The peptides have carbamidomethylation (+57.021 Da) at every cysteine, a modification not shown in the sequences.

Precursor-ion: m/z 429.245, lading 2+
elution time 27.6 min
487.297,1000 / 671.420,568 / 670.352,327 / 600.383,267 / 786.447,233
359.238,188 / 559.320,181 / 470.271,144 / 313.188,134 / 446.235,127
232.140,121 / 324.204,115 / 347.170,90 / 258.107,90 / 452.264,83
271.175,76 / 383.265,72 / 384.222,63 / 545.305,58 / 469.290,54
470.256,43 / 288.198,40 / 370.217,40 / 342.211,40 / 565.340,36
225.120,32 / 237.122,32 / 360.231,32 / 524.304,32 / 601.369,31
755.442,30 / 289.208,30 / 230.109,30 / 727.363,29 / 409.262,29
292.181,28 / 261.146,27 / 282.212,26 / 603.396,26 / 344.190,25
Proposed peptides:
#1 ADALQALR, probability 99%
Modifications: none | Chemical formula: C36H64N12O12 | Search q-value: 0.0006 | Protein's organism: Caulobacter vibrioides | Order not fixed by the main ion series: L7-R8
Interpreted peaks: a3 (230.109); b3 (258.107); y2-NH3 (271.175); y2 (288.198); y5-NH3²⁺ (292.181); ALQ internal (313.188); y3-NH3 (342.211); y3 (359.238); ALQA internal (384.222); y4-H2O (469.290); y4-NH3 (470.271); y4 (487.297); y5 (600.383); y6 (671.420); y7 (786.447)

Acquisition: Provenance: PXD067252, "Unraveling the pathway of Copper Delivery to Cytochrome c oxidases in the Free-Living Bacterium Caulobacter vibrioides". Organism of origin: Caulobacter vibrioides NA1000. Recorded for this sample: strain: NA1000; material: whole cells. Protease: trypsin. Source instrument: timsTOF Pro.